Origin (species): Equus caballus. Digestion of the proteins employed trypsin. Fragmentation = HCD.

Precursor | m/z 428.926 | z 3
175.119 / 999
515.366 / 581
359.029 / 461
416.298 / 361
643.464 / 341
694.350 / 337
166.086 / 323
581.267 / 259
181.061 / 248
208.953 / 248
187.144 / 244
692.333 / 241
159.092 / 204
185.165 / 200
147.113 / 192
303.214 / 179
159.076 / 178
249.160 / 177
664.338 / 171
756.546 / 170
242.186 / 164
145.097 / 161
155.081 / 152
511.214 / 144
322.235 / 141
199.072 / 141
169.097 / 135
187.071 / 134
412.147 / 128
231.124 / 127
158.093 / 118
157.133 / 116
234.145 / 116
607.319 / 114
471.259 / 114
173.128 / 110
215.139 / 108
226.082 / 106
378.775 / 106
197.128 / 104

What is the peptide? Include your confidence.
1. QDEGVLKVIKR, 99%

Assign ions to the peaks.
y1 at 175.119, y2 at 303.214, y3 at 416.298, y4 at 515.366, y5 at 643.464, y5++ at 322.235, y6 at 756.546, y6++ at 378.775, y1-NH3 at 158.093, b2-H2O at 226.082, b4-H2O at 412.147, b5-H2O at 511.214

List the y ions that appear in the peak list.
y1, y2, y3, y4, y5 and y6.

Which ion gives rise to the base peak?
The m/z 175.119 peak is y1, meaning the last residue (R), charge 1+.

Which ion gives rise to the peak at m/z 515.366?
m/z 515.366, ion y4, the last 4 residues (VIKR), charge 1+.

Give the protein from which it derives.
peptidylprolyl isomerase (FKBP4, A0A3Q2HX27), residues 29 to 39.